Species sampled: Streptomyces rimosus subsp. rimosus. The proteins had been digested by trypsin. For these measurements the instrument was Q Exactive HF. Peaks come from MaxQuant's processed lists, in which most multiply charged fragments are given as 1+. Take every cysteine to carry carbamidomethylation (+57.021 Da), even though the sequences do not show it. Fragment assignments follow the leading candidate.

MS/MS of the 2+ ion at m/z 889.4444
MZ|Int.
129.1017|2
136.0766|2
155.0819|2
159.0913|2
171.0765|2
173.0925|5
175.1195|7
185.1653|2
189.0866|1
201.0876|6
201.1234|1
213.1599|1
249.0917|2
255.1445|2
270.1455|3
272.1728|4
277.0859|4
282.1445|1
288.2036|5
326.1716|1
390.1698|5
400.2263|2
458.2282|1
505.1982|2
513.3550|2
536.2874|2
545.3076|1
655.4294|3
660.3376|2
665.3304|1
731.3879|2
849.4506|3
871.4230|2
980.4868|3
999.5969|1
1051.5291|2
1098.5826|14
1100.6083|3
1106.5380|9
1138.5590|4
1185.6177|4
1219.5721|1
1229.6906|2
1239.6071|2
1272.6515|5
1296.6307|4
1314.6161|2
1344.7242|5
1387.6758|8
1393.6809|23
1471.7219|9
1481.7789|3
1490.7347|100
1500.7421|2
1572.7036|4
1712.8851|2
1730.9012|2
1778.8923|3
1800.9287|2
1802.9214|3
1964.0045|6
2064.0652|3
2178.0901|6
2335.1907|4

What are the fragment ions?
ion	m/z
y14	1490.73
y13	1393.68
y1	175.12
int AE	201.09
int AE-CO	173.09
y10	1138.56
y12	1296.63
y2	272.17
b3-H2O	270.15
y7	849.45
y8	980.49
y11	1239.61
int PG	155.08
b2-H2O	171.08
y4	536.29
imm Y	136.08
y9	1051.53
y2-NH3	255.14
int TV	201.12
b2	189.09
y5	665.33

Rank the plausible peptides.
STVPPGTSAMLAETYPR [very strong]

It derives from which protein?
UDP-glucose 6-dehydrogenase (ywqF1, A0ABY3Z2H8), residues 121 to 137.